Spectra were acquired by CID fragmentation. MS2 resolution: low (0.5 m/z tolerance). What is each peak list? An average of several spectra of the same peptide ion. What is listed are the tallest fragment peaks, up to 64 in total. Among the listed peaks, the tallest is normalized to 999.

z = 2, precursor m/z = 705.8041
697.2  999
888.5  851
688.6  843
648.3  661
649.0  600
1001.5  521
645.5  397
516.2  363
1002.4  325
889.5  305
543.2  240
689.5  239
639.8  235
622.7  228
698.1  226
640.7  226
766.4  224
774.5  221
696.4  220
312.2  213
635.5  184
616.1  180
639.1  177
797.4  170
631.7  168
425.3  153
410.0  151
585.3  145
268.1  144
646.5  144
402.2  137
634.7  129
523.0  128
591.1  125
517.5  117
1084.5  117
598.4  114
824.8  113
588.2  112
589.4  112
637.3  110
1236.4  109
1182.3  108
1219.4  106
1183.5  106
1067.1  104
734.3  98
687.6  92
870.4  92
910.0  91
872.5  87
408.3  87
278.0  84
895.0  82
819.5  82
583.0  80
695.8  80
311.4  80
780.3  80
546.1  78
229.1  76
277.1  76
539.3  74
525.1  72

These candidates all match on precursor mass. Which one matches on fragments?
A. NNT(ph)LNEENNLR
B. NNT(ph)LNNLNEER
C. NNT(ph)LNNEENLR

NNT(ph)LNEENNLR, candidate A. Matching the b and y ions to the spectrum gives 15 for A, 10 for B and 11 for C.

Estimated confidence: secure
Assignments: y3 = 402.2, y4 = 516.2, y5 = 645.5, y6 = 774.5, y7 = 888.5, y8 = 1001.5, y10++ = 649.0, b2 = 229.1, b3 = 410.0, b5 = 637.3, b6 = 766.4, b10 = 1236.4, y9-H3PO4 = 1084.5, b3-H3PO4 = 312.2, b4-H3PO4 = 425.3, b5-H3PO4 = 539.3, b7-H3PO4 = 797.4, precursor-H2O++ = 697.2, y5 M+1 = 646.5, y7 M+1 = 889.5, y8 M+1 = 1002.4